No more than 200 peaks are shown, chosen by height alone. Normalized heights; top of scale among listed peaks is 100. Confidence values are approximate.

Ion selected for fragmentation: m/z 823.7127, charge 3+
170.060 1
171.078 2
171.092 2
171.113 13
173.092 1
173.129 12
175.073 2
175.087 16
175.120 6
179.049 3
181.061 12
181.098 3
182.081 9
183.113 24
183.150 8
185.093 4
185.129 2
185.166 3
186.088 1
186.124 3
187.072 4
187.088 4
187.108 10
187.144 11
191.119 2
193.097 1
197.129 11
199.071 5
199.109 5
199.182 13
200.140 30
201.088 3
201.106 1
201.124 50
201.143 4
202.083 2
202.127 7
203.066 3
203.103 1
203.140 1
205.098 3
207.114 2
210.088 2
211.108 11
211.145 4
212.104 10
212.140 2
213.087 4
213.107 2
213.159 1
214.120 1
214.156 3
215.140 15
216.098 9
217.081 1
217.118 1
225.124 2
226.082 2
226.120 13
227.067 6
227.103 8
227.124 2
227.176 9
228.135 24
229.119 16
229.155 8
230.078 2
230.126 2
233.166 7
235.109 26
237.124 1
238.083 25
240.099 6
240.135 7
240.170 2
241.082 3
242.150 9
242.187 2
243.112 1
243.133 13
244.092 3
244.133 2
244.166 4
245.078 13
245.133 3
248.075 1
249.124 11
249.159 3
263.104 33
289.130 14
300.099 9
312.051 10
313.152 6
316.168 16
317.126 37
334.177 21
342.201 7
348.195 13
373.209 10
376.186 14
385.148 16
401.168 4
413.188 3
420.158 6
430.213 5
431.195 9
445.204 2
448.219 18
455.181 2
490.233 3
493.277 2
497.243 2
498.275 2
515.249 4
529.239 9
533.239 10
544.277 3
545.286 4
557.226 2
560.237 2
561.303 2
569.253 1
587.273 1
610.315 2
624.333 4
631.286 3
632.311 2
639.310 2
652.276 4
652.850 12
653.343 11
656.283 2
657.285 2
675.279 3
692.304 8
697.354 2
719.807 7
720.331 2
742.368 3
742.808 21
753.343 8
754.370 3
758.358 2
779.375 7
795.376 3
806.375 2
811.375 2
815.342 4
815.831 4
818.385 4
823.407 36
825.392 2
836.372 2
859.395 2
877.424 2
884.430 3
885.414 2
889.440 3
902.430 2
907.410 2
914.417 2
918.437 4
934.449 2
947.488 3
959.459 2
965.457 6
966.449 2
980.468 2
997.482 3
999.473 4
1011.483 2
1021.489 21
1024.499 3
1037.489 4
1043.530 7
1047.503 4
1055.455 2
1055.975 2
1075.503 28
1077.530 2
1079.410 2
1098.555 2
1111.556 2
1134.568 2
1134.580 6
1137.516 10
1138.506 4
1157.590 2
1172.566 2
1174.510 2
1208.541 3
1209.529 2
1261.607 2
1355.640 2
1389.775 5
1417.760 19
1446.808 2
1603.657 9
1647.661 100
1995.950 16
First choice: DSFRPSAGWAWAGDWFVC(+57.02)PEK (prob. 0.90)
PTMs: carbamidomethylation on C18
Elemental formula: C115H153N29O31S
Theoretical neutral mass: 2468.1008 Da
Matched intensity: 8%
Bonds covered: 10 of 20
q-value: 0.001
Taxon: Mus musculus
Measured neutral mass: 2468.116 Da
Fragment assignments:
mz,ion
175.073,a2
187.108,y3++
203.066,b2
373.209,y3
529.239,b10-H2O++
533.239,y4
569.253,y9++
631.286,b11++
632.311,y5
779.375,y6
818.385,b8
965.457,y7
1047.503,a10
1075.503,b10
1137.516,y9
1208.541,y10

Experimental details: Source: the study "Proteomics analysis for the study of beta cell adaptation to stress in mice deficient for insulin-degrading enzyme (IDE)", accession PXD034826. The sample was taken from Mus musculus. Conditions of this sample: strain: NOD; material: pancreatic islets. Proteins were proteolysed with trypsin. The experiment used timsTOF as its mass spectrometer. Multiply charged fragments may be listed at their singly charged m/z, since the data were charge-deconvoluted.